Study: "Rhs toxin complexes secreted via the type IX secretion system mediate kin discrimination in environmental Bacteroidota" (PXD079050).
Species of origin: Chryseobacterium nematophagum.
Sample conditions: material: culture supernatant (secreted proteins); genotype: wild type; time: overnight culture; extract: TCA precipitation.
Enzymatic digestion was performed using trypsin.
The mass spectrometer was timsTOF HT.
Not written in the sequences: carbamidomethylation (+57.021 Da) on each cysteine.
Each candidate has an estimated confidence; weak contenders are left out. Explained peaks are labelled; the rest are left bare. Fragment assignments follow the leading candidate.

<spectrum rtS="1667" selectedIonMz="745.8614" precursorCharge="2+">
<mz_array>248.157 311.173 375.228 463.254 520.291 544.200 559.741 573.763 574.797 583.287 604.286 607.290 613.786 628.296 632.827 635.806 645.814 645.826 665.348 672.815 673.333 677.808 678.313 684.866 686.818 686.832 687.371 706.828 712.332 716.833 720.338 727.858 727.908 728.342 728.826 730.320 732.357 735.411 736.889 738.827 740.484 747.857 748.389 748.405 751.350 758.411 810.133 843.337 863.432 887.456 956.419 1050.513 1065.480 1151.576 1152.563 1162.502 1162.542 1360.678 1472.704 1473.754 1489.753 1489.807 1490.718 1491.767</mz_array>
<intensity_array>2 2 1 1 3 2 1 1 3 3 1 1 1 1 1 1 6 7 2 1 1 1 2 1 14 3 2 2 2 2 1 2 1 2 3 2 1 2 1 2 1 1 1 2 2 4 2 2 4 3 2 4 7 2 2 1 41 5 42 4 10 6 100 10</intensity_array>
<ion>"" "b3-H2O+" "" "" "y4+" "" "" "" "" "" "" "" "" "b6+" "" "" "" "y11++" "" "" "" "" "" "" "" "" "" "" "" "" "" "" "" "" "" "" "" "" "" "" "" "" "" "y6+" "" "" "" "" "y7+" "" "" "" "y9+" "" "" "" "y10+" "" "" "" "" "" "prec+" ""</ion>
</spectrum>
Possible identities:
1. EAKPSDDEVLTMR | high, 99%
Modifications: none
Calculated mass: 1489.7083 Da
Precursor error: -0.0 ppm
Cleavages seen: 6 of 12
Protein: Polyribonucleotide nucleotidyltransferase (pnp, A0A3M7TIS5)
Protein's organism: Chryseobacterium nematophagum
Measured neutral mass: 1489.708 Da
Residues whose order the peaks leave open: E1-A2, S5-D6, E8-V9, L10-R13